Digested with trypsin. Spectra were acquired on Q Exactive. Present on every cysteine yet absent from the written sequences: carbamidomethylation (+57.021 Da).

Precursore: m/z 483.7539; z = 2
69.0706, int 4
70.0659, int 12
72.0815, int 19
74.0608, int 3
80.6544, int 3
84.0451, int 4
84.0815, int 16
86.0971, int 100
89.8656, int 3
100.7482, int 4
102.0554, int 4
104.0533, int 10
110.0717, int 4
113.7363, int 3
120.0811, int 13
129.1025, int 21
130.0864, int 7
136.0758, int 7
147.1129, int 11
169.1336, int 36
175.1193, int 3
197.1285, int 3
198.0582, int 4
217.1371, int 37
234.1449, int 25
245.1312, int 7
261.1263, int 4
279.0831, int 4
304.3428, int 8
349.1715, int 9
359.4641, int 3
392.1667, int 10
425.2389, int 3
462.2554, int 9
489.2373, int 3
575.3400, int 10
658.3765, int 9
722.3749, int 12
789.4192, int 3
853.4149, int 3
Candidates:
- IMM[Oxidation]ILDSK | confident
Mods: oxidation on M3; Elemental formula: C41H75N9O13S2; Theoretical neutral mass: 965.4926 Da; Bond coverage: 7 of 7; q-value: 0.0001; Measured neutral mass: 965.493 Da; Order not fixed by the main ion series: none
Peak assignments:
69.0706, int 4 [unknown]
70.0659, int 12 [unknown]
72.0815, int 19 [unknown]
74.0608, int 3 [unknown]
80.6544, int 3 [unknown]
84.0451, int 4 [unknown]
84.0815, int 16 [imm. K-NH3]
86.0971, int 100 [imm. L/I]
89.8656, int 3 [unknown]
100.7482, int 4 [unknown]
102.0554, int 4 [unknown]
104.0533, int 10 [imm. M]
110.0717, int 4 [unknown]
113.7363, int 3 [unknown]
120.0811, int 13 [unknown]
129.1025, int 21 [y1-H2O]
130.0864, int 7 [y1-NH3]
136.0758, int 7 [unknown]
147.1129, int 11 [y1]
169.1336, int 36 [unknown]
175.1193, int 3 [unknown]
197.1285, int 3 [unknown]
198.0582, int 4 [unknown]
217.1371, int 37 [a2]
234.1449, int 25 [y2]
245.1312, int 7 [b2]
261.1263, int 4 [internal-M[Oxidation]I]
279.0831, int 4 [internal-MM[Oxidation]]
304.3428, int 8 [unknown]
349.1715, int 9 [y3]
359.4641, int 3 [unknown]
392.1667, int 10 [b3]
425.2389, int 3 [unknown]
462.2554, int 9 [y4]
489.2373, int 3 [internal-M[Oxidation]ILD]
575.3400, int 10 [y5]
658.3765, int 9 [y6-CH4SO]
722.3749, int 12 [y6]
789.4192, int 3 [y7-CH4SO]
853.4149, int 3 [y7]